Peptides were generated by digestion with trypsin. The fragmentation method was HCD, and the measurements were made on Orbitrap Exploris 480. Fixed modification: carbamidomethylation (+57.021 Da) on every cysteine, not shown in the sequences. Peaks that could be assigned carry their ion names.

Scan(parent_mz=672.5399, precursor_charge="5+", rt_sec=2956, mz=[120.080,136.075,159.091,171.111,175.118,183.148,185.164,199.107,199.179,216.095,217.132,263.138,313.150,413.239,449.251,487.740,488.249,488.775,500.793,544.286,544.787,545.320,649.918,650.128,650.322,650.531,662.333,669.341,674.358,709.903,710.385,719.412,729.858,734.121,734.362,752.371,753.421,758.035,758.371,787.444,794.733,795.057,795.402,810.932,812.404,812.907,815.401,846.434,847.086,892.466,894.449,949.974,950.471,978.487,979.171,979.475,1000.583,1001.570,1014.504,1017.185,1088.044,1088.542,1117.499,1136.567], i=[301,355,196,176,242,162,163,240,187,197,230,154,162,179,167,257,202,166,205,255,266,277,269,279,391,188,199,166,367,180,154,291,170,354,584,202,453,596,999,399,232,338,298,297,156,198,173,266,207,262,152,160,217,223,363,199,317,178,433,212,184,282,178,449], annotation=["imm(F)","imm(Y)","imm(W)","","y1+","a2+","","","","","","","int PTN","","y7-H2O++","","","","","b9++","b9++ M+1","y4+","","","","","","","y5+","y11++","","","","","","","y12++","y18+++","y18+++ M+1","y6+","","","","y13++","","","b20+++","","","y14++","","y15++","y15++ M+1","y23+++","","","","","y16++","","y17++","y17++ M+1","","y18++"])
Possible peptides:
1. LPTNPWIHQPFEDYDSLRPHQLEAWIR (confidence 99%)
Mods: none
Mass error: -1.5 ppm
Intensity explained: 48%
Observed mass: 3357.663 Da
Residues the ladder does not order: L1-N4, P5-Q9, L17-H20, A24-I26